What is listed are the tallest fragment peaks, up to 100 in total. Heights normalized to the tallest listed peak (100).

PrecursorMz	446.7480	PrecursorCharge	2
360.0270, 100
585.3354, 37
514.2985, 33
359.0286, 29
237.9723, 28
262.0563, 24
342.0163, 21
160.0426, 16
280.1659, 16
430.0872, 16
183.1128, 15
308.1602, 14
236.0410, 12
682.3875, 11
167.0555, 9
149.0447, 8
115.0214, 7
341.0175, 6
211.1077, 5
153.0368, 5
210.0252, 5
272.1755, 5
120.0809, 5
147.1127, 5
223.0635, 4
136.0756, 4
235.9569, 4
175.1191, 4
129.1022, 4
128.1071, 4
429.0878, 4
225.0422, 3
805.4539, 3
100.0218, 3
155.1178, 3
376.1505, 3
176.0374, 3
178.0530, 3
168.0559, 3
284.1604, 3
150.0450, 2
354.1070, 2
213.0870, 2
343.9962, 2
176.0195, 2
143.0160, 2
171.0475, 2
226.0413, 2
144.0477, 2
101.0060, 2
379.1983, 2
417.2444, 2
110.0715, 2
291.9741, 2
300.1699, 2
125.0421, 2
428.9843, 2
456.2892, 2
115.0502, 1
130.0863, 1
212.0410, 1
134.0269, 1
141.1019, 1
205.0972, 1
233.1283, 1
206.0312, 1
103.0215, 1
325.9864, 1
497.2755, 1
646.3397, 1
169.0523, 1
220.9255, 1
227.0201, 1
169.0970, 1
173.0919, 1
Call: D(-h2o)LPAPIER
Posterior probability: 90%
Mods: dehydration on D1 | Chemical formula: C40H65N11O12 | Mass error: +0.0 ppm | Explained intensity: 26% | Bonds covered: 5 of 7 | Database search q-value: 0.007
Matched peaks:
175.1191: y1
183.1128: a2
211.1077: b2
280.1659: a3
308.1602: b3
379.1983: b4
417.2444: y3
497.2755: y4-NH3
514.2985: y4
585.3354: y5
682.3875: y6

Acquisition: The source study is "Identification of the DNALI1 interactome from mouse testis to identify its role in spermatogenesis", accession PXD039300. Biological source: Mus musculus. The sample: material: testis; genotype: Dnali1 knockout; treatment: anti-DNALI1 immunoprecipitation; extract: anti-DNALI1 immunoprecipitate; method: Orbitrap Fusion HCD DDA. Enzyme: trypsin. These are deconvoluted peaks, so an ion of higher charge, the precursor included, can appear at its 1+ m/z.